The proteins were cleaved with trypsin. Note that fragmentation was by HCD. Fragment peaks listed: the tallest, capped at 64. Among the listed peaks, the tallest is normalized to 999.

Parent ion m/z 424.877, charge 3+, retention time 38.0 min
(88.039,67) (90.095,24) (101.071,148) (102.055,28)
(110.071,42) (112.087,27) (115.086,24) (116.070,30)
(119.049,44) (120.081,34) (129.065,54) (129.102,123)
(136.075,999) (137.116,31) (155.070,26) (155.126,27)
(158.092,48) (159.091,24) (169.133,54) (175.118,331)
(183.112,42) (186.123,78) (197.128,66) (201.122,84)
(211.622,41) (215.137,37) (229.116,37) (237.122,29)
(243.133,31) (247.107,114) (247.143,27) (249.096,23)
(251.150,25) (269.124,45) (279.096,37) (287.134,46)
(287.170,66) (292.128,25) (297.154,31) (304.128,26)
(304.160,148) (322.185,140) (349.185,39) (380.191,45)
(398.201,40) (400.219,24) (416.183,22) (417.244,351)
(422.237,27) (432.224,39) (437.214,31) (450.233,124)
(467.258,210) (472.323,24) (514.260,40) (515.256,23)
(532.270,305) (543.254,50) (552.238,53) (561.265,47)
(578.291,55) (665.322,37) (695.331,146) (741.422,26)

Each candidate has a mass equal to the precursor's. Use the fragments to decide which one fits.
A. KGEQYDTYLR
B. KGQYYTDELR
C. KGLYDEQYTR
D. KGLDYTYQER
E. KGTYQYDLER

Answer E: KGTYQYDLER. The counts of b and y ions that match are 2 for A, 4 for B, 2 for C, 4 for D and 9 for E.

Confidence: very high
Explained peaks: immonium D at 88.039, immonium Q at 101.071, immonium E at 102.055, immonium R-NH3 at 112.087, immonium Y at 136.075, y1-NH3 at 158.092, y1 at 175.118, b2 at 186.123, int(DL-CO) at 201.122, int(LE-CO) at 215.137, int(DL) at 229.116, int(LE) at 243.133, int(YD) at 279.096, y2-NH3 at 287.134, b3 at 287.170, int(YQ) at 292.128, y2 at 304.160, y3-NH3 at 400.219, y3 at 417.244, a4 at 422.237, b4-H2O at 432.224, b4 at 450.233, y4-H2O at 514.260, y4 at 532.270, b5-NH3 at 561.265, b5 at 578.291, y5 at 695.331